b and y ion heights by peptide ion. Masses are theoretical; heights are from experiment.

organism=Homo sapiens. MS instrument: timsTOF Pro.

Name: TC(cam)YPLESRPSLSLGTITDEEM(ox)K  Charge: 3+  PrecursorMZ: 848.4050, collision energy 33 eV
262.0856 : 80 b2
334.1338 : 72 y5^2+
425.1489 : 96 b3
491.7235 : 71 y8^2+
504.2344 : 97 b8^2+
520.2343 : 60 y9^2+
635.2858 : 35 b5
696.3348 : 66 b12^2+
752.8768 : 21 b13^2+
764.3284 : 52 b6
768.3080 : 20 y6
768.8767 : 52 y14^2+
831.9114 : 91 b15^2+
846.9273 : 100 y15^2+
851.3604 : 73 b7
881.3921 : 33 y7
888.4535 : 87 b16^2+
890.4433 : 46 y16^2+
954.9646 : 29 y17^2+
982.4398 : 28 y8
1011.5066 : 70 y18^2+
1039.4612 : 36 y9
1060.0330 : 39 y19^2+
1061.0121 : 91 b19^2+
1141.5647 : 66 y20^2+
1152.5453 : 15 y10

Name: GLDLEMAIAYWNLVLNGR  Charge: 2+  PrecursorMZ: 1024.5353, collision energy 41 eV
459.2674 : 100 y4
528.2664 : 95 b5
558.3358 : 54 y5
659.3069 : 50 b6
730.3440 : 72 b7
785.4628 : 77 y7
843.4280 : 58 b8
971.5421 : 58 y8
1134.6055 : 31 y9
1318.7267 : 29 y11
1377.6508 : 46 b12
1589.8032 : 41 b14

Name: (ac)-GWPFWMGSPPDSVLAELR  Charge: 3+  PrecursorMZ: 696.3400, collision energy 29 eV
350.7213 : 82 y6^2+
451.7507 : 45 y8^2+
488.2827 : 89 y4
530.2398 : 27 b4
548.8035 : 74 y10^2+
601.3668 : 100 y5
686.3505 : 5 y13^2+
700.4352 : 52 y6
716.3191 : 71 b5
787.4672 : 54 y7
902.4942 : 86 y8

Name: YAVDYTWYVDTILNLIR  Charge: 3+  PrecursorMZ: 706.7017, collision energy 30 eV
515.3300 : 54 y4
628.4141 : 77 y5
713.3141 : 77 b6
741.4981 : 27 y6
842.5458 : 67 y7
899.3934 : 49 b7
957.5728 : 100 y8

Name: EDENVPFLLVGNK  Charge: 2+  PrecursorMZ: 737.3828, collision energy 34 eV
261.1557 : 34 y2
417.2456 : 14 y4
488.1623 : 29 b4
530.3297 : 20 y5
587.2308 : 31 b5
643.4138 : 11 y6
790.4822 : 23 y7
887.5349 : 100 y8
944.4360 : 17 b8
986.6033 : 12 y9
1057.5200 : 27 b9
1156.5885 : 62 b10

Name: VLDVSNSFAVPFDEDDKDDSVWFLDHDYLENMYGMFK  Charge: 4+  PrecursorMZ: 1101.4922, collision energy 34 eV
328.1867 : 66 b3
427.2551 : 100 b4
514.2871 : 89 b5
628.3301 : 65 b6
645.3065 : 50 y5
1032.5360 : 55 b10

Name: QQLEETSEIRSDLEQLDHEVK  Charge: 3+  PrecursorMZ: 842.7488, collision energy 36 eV
246.1812 : 9 y2
257.1244 : 100 b2
512.2827 : 32 y4
628.2937 : 26 b5
708.8337 : 64 b12^2+
729.3414 : 39 b6
791.4152 : 65 y13^2+
868.4523 : 9 y7
899.4525 : 43 y15^2+
949.9763 : 38 y16^2+
950.4683 : 54 b16^2+
997.4949 : 26 y8
1014.4976 : 40 y17^2+
1058.5000 : 34 b9
1079.0189 : 49 y18^2+
1135.5609 : 36 y19^2+
1225.6060 : 12 y10

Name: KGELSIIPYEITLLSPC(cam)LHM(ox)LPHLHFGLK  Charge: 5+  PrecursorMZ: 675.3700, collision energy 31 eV
317.2183 : 79 y3
419.7553 : 69 b8^2+
428.2504 : 60 b4
464.2867 : 43 y4
474.7743 : 46 y8^2+
515.2824 : 33 b5
531.3163 : 40 y9^2+
601.3456 : 24 y5
628.3665 : 61 b6
672.8741 : 40 b12^2+
673.3635 : 37 y11^2+
714.4297 : 38 y6
729.9056 : 36 y12^2+
741.4505 : 100 b7
838.5033 : 28 b8
851.4886 : 30 y7
858.4473 : 87 y14^2+
901.9633 : 34 y15^2+
948.5414 : 28 y8
958.5053 : 59 y16^2+
1001.5666 : 50 b9
1065.5712 : 46 y18^2+
1122.1132 : 31 y19^2+
1130.6093 : 14 b10
1186.6345 : 41 y20^2+

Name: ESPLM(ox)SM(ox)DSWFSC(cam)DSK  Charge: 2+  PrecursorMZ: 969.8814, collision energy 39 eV
596.2344 : 54 y5
743.3029 : 100 y6
929.3822 : 55 y7
1010.3806 : 79 b9
1196.4598 : 67 b10

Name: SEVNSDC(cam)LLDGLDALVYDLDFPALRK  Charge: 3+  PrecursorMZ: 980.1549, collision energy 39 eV
217.0819 : 97 b2
430.1932 : 59 b4
584.3879 : 41 y5
632.2522 : 31 b6
668.8666 : 75 y11^2+
731.4563 : 23 y6
792.2828 : 15 b7
818.4407 : 79 y14^2+
874.9827 : 75 y15^2+
903.4935 : 58 y16^2+
905.3669 : 49 b8
959.5673 : 67 y8
961.0069 : 85 y17^2+
1017.5490 : 100 y18^2+
1018.4510 : 16 b9
1074.0909 : 39 y19^2+
1074.5942 : 59 y9
1133.4779 : 27 b10
1154.1063 : 54 y20^2+
1237.6576 : 14 y10
1255.1357 : 37 y22^2+
1312.1572 : 16 y23^2+

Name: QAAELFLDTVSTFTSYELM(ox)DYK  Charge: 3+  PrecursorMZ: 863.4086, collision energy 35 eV
310.1761 : 42 y2
489.2179 : 100 y7^2+
572.2385 : 45 y4
656.7919 : 87 y10^2+
685.3225 : 86 y5
814.3651 : 60 y6
977.4285 : 91 y7
1064.4604 : 49 y8
1088.5623 : 66 b10
1165.5082 : 21 y9
1500.6562 : 53 y12

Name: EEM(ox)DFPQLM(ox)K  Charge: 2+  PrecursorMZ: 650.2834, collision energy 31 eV
294.1482 : 45 y2
406.1279 : 25 b3
407.2323 : 26 y3
521.1548 : 20 b4
535.2908 : 16 y4
632.3436 : 100 y5
668.2232 : 33 b5
779.4120 : 30 y6
893.3345 : 11 b7
894.4390 : 24 y7
1041.4744 : 22 y8

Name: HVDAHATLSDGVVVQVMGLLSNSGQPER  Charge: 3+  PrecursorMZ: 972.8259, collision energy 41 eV
304.1616 : 61 y2
401.2143 : 42 y3
552.7571 : 100 b11^2+
586.2944 : 54 y5
602.2913 : 97 b12^2+
651.8255 : 86 b13^2+
673.3264 : 54 y6
701.3597 : 46 b14^2+
758.3828 : 72 y14^2+
765.3890 : 60 b15^2+
787.3693 : 54 y7
814.9232 : 99 b16^2+
857.4512 : 7 y16^2+
874.4013 : 41 y8
880.4434 : 87 b17^2+
965.4962 : 33 b19^2+
987.4854 : 36 y9
1022.0382 : 55 b20^2+
1100.5695 : 59 y10
1157.5909 : 86 y11
1288.6315 : 22 y12

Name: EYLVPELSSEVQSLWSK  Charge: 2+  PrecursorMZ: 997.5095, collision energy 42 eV
293.1132 : 52 b2
406.1973 : 100 b3
420.2242 : 56 y3
505.2657 : 23 b4
602.3184 : 50 b5
620.3402 : 71 y5
1150.5739 : 19 y10